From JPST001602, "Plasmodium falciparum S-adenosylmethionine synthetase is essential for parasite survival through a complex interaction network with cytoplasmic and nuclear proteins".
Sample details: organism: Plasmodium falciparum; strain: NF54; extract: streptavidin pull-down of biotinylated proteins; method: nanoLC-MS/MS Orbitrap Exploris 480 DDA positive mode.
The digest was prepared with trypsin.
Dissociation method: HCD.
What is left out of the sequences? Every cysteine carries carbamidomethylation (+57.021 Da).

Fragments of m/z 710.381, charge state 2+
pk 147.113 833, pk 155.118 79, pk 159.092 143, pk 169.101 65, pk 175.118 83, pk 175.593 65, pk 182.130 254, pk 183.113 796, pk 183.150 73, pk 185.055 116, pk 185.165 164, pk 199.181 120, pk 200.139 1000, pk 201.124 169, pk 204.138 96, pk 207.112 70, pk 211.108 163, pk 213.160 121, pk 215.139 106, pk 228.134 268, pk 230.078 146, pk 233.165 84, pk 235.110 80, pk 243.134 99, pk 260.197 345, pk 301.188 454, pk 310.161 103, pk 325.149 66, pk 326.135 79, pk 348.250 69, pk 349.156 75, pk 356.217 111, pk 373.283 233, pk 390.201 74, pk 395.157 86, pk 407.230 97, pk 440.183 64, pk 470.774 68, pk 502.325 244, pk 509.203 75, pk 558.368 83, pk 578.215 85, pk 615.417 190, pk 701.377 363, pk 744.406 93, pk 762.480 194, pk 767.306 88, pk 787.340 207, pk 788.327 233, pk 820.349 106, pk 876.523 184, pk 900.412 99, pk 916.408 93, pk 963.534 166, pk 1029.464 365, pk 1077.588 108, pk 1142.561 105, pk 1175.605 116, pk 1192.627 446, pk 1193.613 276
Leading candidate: QVDNSNFLEILK (confident)
Modifications: none | Formula: C63H102N16O21 | Calculated monoisotopic mass: 1418.7405 Da | Bond coverage: 9 of 11 | Order not shown by the fragments: Q1-V2, N4-S5
Identified fragments: y1 (147.113), a2 (200.139), b2-NH3 (211.108), LE-CO internal (215.139), b2 (228.134), DN internal (230.078), LE internal (243.134), y2 (260.197), b3-H2O (325.149), b3-NH3 (326.135), LEI internal (356.217), y3 (373.283), FLE internal (390.201), b4-NH3 (440.183), y4 (502.325), y5 (615.417), prec-H2O^2 (701.377), y6 (762.480), b7-H2O (787.340), b7-NH3 (788.327), y7 (876.523), b8-H2O (900.412), b9-H2O (1029.464), y9 (1077.588), b10-H2O (1142.561), y10-NH3 (1175.605), y10 (1192.627)